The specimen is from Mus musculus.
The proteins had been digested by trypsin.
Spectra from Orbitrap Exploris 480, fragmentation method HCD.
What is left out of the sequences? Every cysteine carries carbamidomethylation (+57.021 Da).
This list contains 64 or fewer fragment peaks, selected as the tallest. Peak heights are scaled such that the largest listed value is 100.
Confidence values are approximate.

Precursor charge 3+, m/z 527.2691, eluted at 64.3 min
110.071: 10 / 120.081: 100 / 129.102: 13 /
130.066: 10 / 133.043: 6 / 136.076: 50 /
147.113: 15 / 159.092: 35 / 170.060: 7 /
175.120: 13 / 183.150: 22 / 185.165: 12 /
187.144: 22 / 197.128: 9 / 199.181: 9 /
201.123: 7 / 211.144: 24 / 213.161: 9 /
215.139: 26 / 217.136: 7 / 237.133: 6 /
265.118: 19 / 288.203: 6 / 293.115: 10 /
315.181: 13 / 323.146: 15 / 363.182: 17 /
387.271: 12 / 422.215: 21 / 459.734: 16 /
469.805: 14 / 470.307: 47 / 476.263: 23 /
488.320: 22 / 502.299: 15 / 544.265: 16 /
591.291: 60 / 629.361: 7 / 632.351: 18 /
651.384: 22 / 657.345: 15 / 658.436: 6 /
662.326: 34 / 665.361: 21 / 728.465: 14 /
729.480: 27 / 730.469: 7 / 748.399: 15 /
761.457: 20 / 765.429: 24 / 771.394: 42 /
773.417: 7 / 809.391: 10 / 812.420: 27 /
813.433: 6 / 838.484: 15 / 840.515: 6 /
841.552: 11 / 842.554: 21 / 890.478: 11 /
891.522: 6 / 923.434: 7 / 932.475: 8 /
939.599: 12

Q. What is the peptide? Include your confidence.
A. VRACGLNFADLMGR, 99%

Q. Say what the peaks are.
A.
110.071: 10 ? / 120.081: 100 b2-NH3^2 / 129.102: 13 ? /
130.066: 10 ? / 133.043: 6 C(cam) immonium / 136.076: 50 ? /
147.113: 15 ? / 159.092: 35 ? / 170.060: 7 ? /
175.120: 13 y1 / 183.150: 22 ? / 185.165: 12 ? /
187.144: 22 ? / 197.128: 9 ? / 199.181: 9 ? /
201.123: 7 ? / 211.144: 24 ? / 213.161: 9 ? /
215.139: 26 ? / 217.136: 7 ? / 237.133: 6 ? /
265.118: 19 ? / 288.203: 6 ? / 293.115: 10 ? /
315.181: 13 ? / 323.146: 15 ? / 363.182: 17 y3 /
387.271: 12 ? / 422.215: 21 ? / 459.734: 16 b8^2 /
469.805: 14 ? / 470.307: 47 ? / 476.263: 23 y4 /
488.320: 22 ? / 502.299: 15 ? / 544.265: 16 b5 /
591.291: 60 y5 / 629.361: 7 ? / 632.351: 18 ? /
651.384: 22 ? / 657.345: 15 b6 / 658.436: 6 ? /
662.326: 34 y6 / 665.361: 21 ? / 728.465: 14 ? /
729.480: 27 ? / 730.469: 7 ? / 748.399: 15 ? /
761.457: 20 ? / 765.429: 24 ? / 771.394: 42 b7 /
773.417: 7 ? / 809.391: 10 y7 / 812.420: 27 ? /
813.433: 6 ? / 838.484: 15 ? / 840.515: 6 ? /
841.552: 11 ? / 842.554: 21 ? / 890.478: 11 ? /
891.522: 6 ? / 923.434: 7 y8 / 932.475: 8 ? /
939.599: 12 ?

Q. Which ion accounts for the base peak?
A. It is b2-NH3^2 at m/z 120.081: the first 2 residues (VR), charge 2+ after loss of ammonia.

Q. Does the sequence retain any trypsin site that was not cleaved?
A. missed=1; after R2.

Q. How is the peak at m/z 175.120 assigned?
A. m/z 175.120 represents y1, namely the last residue (R), charge 1+.